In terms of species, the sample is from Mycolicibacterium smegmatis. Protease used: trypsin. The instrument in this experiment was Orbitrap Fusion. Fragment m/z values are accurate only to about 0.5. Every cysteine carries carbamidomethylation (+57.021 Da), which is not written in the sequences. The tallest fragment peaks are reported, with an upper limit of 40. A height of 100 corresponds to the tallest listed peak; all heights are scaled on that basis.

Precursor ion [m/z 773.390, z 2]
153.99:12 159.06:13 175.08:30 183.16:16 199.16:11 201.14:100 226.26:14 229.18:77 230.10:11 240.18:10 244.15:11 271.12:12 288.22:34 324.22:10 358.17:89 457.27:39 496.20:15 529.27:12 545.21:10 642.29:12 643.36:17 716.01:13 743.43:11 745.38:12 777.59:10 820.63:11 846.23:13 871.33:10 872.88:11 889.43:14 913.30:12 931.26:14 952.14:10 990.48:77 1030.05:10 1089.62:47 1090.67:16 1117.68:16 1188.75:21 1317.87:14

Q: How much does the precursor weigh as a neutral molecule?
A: Evaluating 2 × (m/z − 1.00728) gives 1544.765 Da.

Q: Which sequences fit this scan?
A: DIEVVTDMWGRPK 99%

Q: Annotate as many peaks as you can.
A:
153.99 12 ?
159.06 13 W immonium
175.08 30 ?
183.16 16 ?
199.16 11 ?
201.14 100 a2
226.26 14 y2-H2O
229.18 77 b2
230.10 11 ?
240.18 10 ?
244.15 11 y2
271.12 12 ?
288.22 34 ?
324.22 10 ?
358.17 89 b3
457.27 39 b4 or y4
496.20 15 ?
529.27 12 ?
545.21 10 ?
642.29 12 ?
643.36 17 y5
716.01 13 y12++
743.43 11 ?
745.38 12 ?
777.59 10 ?
820.63 11 ?
846.23 13 ?
871.33 10 ?
872.88 11 ?
889.43 14 y7
913.30 12 ?
931.26 14 ?
952.14 10 ?
990.48 77 y8
1030.05 10 ?
1089.62 47 y9
1090.67 16 y9 M+1
1117.68 16 ?
1188.75 21 y10
1317.87 14 y11